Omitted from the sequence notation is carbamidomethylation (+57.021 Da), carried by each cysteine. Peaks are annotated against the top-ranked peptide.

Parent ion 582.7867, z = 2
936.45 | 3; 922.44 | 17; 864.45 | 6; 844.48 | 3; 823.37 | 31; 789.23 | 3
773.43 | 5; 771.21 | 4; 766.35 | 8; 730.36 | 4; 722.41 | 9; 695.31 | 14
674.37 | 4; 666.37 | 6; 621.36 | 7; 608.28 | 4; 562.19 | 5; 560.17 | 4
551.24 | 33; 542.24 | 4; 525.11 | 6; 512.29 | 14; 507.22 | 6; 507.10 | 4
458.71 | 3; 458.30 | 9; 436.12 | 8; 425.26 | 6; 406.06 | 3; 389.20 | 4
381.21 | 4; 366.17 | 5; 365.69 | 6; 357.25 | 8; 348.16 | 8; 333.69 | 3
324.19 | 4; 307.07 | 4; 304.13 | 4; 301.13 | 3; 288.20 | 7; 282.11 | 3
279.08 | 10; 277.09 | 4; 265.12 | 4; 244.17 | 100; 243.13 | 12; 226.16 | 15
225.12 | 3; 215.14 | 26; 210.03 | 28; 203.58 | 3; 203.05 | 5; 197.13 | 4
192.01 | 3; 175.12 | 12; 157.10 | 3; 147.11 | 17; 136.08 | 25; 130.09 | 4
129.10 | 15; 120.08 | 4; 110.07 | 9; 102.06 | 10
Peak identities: 175.12 = y1 +R, 608.28 = y4 +TNW[Dioxidation], 695.31 = y5 +S, 348.16 = y5^2, 766.35 = y6 +A, 823.37 = y7 +G, 922.44 = y8 +V, 243.13 = b2 +EI, 225.12 = b2-H2O, 324.19 = b3-H2O, 381.21 = b4-H2O, 102.06 = a1, 215.14 = a2
Peptide call: EIVGASTNW[Dioxidation]R (85%)
Mods: dioxidation on W9
Elemental formula: C49H77N15O18
Precursor mass error: +1.5 ppm
Bonds covered: 6 of 9
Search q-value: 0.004
Protein match: Acyl-coenzyme A thioesterase 9, mitochondrial (ACOT9, Q9Y305)
Protein positions: 46-55
Neutral mass: 1163.559 Da

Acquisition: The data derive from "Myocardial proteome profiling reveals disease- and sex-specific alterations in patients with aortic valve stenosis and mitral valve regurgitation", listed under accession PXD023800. The biological source of the sample is Homo sapiens. Sample conditions: run type: pooled QC; method: Q Exactive HF-X, label-free data-dependent acquisition, unfractionated. Digestion protease: trypsin. The data were collected using HCD fragmentation.